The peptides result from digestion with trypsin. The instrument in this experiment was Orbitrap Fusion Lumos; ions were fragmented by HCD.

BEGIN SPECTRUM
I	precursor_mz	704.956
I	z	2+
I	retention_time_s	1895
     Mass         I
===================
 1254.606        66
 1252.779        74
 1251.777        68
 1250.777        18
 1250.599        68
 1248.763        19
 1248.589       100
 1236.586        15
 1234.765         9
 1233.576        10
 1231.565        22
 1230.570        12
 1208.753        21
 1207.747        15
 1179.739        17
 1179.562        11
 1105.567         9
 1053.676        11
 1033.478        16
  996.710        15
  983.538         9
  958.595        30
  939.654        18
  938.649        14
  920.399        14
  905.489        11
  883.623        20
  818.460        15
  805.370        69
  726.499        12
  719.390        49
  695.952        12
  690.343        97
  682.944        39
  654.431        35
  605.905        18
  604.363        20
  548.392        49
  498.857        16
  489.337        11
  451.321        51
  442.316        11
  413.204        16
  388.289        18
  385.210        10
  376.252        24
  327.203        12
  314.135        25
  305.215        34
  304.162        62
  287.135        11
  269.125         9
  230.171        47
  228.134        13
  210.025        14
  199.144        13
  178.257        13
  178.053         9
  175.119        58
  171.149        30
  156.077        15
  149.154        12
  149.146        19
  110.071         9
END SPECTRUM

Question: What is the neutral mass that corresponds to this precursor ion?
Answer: Using (m/z − 1.00728) × 2, the mass is 1407.897 Da.

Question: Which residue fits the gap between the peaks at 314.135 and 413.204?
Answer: Observed 99.069, residue mass 99.068, matched to valine (V).

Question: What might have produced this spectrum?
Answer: TPDVLK(tmtpro)K(tmtpro), secure, 99%

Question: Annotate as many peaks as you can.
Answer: 305.215 intact tag, 314.135 b3, 385.210 a4, 413.204 b4, 451.321 y1, 548.392 y4²⁺, 605.905 y5²⁺, 654.431 y6²⁺, 695.952 precursor-H2O²⁺, 883.623 y2, 958.595 b6, 996.710 y3

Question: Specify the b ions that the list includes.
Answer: b3, b4 and b6.

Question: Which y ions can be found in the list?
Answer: y1, y2, y3, y4, y5 and y6.